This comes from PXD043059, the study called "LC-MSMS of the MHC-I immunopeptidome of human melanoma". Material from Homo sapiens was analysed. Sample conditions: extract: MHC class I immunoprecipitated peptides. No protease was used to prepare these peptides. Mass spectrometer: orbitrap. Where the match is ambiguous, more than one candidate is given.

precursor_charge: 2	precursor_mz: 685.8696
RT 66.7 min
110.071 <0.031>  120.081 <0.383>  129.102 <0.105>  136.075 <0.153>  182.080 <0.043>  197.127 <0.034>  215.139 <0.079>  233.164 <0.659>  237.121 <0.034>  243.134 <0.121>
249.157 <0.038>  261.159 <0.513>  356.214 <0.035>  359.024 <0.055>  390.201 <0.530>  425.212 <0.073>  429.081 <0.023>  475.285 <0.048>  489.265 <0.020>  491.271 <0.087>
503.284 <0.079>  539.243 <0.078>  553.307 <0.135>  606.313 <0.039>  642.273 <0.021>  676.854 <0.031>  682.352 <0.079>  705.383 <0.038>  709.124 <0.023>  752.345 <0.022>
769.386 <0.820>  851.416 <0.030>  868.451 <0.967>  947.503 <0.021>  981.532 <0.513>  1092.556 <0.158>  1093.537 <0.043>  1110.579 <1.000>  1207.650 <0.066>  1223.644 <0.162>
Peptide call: FLEIVSEKSRY (0.99)
Modifications: none | Elemental formula: C63H99N15O19 | Theoretical neutral mass: 1369.7242 Da | Precursor error: +0.4 ppm | Intensity explained: 89% | Bonds covered: 8 of 10 | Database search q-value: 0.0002 | Neutral mass: 1369.725 Da
Identified fragments:
- 120.081: F immonium
- 136.075: Y immonium
- 182.080: y(1)
- 215.139: internal LE-CO
- 233.164: a(2)
- 243.134: internal LE
- 261.159: b(2)
- 356.214: internal LEI
- 390.201: b(3)
- 425.212: y(3)
- 491.271: y(8)²⁺
- 503.284: b(4)
- 553.307: y(4)
- 676.854: precursor-H2O²⁺
- 682.352: y(5)
- 752.345: y(6)-NH3
- 769.386: y(6)
- 851.416: y(7)-NH3
- 868.451: y(7)
- 981.532: y(8)
- 1092.556: y(9)-H2O
- 1093.537: y(9)-NH3
- 1110.579: y(9)